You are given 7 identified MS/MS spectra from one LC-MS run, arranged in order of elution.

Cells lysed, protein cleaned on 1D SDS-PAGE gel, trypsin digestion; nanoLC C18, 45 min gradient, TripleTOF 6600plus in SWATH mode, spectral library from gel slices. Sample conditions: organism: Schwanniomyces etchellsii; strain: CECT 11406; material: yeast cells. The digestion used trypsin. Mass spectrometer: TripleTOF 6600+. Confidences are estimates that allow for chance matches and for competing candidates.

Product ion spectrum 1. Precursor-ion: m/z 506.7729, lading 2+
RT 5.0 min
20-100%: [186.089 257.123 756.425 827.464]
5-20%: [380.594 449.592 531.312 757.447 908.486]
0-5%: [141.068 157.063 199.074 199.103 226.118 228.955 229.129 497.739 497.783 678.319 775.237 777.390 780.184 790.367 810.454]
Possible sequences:
1. NAAPQPTVSK - high
Mods: none | Formula: C43H73N13O15 | Mass error: -3.6 ppm
Peaks accounted for: 186.089 b2 | 226.118 internal PQ | 229.129 a3 | 257.123 b3 | 531.312 y5 | 756.425 y7 | 827.464 y8

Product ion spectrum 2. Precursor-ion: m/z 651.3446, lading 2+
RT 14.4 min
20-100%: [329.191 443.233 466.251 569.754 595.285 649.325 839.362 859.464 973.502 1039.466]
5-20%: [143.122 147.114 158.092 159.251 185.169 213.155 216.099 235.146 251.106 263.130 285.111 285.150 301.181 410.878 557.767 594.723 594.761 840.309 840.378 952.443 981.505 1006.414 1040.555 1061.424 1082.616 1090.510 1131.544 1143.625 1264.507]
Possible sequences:
1. SAGLNPISVNSSR - very high
Mods: none | Formula: C53H92N18O20 | Mass error: +0.9 ppm
Peaks accounted for: 158.092 y1-17 | 216.099 b3 | 443.233 b5 | 649.325 y6 | 859.464 y8 | 973.502 y9 | 1040.555 b11 | 1143.625 y11

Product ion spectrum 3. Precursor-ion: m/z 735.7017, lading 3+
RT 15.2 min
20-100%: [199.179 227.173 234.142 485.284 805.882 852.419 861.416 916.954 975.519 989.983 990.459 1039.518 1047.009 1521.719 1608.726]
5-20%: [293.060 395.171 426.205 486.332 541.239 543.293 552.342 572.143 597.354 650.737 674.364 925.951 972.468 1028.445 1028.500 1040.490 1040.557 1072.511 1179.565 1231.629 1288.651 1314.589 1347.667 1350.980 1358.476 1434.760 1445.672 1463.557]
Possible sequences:
1. LLEQLSTDQSDIKEQNESK - high
Mods: none | Formula: C91H153N25O38 | Mass error: +1.1 ppm
Peaks accounted for: 199.179 a2 | 227.173 b2 | 234.142 y2 | 597.354 b5 | 852.419 y15-18^2 | 861.416 y15^2 | 975.519 y8 | 989.983 y17^2 | 1072.511 y9-18 | 1521.719 y13 | 1608.726 y14

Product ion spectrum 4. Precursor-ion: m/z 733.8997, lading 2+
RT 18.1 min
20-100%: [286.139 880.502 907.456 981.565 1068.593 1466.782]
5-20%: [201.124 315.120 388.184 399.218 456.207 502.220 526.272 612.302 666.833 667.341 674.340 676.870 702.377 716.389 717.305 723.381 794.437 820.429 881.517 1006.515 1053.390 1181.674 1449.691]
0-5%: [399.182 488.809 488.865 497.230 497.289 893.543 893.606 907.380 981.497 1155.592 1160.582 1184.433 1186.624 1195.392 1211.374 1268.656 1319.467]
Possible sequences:
1. DGILSTPATSHVIR - high
Mods: none | Formula: C63H107N19O21 | Mass error: -2.8 ppm
Peaks accounted for: 286.139 b3 | 399.218 b4 | 526.272 y10-17^2 | 880.502 y8 | 981.565 y9 | 1068.593 y10 | 1181.674 y11

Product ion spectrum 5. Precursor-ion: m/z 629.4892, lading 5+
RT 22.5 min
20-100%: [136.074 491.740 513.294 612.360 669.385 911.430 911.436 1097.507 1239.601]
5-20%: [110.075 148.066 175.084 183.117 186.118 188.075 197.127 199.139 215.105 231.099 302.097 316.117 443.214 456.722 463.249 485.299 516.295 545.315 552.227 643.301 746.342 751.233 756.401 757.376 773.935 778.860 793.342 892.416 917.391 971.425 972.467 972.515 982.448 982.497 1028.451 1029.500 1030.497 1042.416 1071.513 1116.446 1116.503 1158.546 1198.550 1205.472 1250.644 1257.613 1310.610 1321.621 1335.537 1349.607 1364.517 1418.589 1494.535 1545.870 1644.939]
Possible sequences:
1. RGWLVGEDDYGNKYYETDAPEEIHMR - high
Mods: none | Formula: C138H199N37O46S | Mass error: +0.2 ppm
Peaks accounted for: 136.074 Y immonium | 302.097 internal GED | 443.214 y3 | 485.299 a4 | 491.740 y8^2 | 513.294 b4 | 612.360 b5 | 669.385 b6 | 911.436 y7 | 982.497 y8 | 1097.507 y9 | 1198.550 y10

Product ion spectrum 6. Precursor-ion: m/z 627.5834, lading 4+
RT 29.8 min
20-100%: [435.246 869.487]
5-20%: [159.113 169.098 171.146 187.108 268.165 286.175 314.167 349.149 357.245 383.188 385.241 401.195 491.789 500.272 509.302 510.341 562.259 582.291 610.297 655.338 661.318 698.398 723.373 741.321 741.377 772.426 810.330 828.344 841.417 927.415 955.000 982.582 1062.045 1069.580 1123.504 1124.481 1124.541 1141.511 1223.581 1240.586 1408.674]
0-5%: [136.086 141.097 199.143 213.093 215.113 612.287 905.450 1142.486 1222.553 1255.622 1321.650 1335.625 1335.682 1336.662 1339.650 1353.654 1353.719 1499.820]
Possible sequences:
1. VSVVDVVGRGPDEESLPFDLHIK - very high
Mods: none | Formula: C112H179N29O36 | Mass error: -0.9 ppm
Peaks accounted for: 159.113 a2 | 169.098 b2-18 | 187.108 b2 | 199.143 internal VV | 268.165 b3-18 | 286.175 b3 | 385.241 b4 | 435.246 y7^2 | 491.789 y8^2 | 500.272 b5 | 510.341 y4 | 610.297 internal PFDLH | 655.338 b13^2 | 698.398 b7 | 741.377 y20^3 | 772.426 y6 | 869.487 y7 | 905.450 y16^2 | 955.000 y17^2 | 982.582 y8 | 1062.045 y19^2

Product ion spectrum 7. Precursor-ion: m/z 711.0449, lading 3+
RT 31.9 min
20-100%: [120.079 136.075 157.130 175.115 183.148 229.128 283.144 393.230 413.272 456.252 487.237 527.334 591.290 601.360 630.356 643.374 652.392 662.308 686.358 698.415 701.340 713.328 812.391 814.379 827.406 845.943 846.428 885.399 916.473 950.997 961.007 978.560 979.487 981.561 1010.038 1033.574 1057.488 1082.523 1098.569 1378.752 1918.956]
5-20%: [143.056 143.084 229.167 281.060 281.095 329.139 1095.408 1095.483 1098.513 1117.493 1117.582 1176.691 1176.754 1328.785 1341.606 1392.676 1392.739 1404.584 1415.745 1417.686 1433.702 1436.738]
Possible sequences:
1. LVDIWERADTFSPELIAR - high
Mods: none | Formula: C97H151N25O29 | Mass error: +0.9 ppm
Peaks accounted for: 120.079 F immonium | 229.128 y2-17 | 393.230 y7^2 | 591.290 b10-18^2 | 601.360 y5 | 698.415 y6 | 845.943 y14^2 | 950.997 y16-18^2 | 1033.574 y9 | 1098.569 b9 | 1433.702 b12 | 1918.956 y16